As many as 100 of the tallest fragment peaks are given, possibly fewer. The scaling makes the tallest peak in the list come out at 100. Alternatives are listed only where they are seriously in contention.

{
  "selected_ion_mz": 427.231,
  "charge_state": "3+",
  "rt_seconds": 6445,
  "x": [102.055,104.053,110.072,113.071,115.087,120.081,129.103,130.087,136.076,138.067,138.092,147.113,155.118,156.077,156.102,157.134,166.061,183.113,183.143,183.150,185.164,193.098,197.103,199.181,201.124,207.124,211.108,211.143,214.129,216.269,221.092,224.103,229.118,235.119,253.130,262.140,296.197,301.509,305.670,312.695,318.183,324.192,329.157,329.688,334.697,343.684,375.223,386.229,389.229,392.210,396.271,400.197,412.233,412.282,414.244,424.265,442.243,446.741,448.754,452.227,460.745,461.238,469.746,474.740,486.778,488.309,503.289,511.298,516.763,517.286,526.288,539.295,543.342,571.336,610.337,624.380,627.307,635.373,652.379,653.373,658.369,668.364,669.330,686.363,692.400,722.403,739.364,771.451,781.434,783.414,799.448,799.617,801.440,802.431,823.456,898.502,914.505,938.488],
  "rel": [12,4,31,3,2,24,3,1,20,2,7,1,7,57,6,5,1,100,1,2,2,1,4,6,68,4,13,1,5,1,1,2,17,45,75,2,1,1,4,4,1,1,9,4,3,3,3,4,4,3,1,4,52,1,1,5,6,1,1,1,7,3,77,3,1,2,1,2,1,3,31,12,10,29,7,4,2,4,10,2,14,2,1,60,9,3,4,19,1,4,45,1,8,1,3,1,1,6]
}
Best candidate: EVLDGRPLFPH
Estimated confidence: 0.99
Modifications: none
Elemental formula: C59H90N16O16
Intensity explained: 54%
Cleavages seen: 7 of 10
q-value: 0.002
Protein: Heterogeneous nuclear ribonucleoprotein U (HNRNPU, A0A8V0XYP5)
Neutral mass: 1278.671 Da
Stretches of unproven order: E1-V2, G5-R6, P7-L8
Fragment ions: 156.08 y1 | 253.13 y2 | 400.20 y3 | 610.34 y5 | 305.67 y5^2+ | 823.46 y7 | 412.23 y7^2+ | 938.49 y8 | 469.75 y8^2+ | 526.29 y9^2+ | 229.12 b2 | 138.07 y1-H2O | 235.12 y2-H2O | 460.75 y8-H2O^2+ | 461.24 y8-NH3^2+ | 517.29 y9-H2O^2+ | 211.11 b2-H2O | 324.19 b3-H2O | 102.06 a1 | 201.12 a2 | 183.15 PL-CO internal | 211.14 PL internal | 214.13 GR internal | 329.16 DGR internal | 424.27 GRPL internal | 442.24 LDGR internal | 110.07 imm. H | 120.08 imm. F

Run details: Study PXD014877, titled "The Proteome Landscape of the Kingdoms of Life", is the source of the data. The sample: organism: Gallus gallus; fraction: high-pH fraction 7. Peptides were produced with trypsin as the protease. Fragmentation: HCD; instrument: Q Exactive.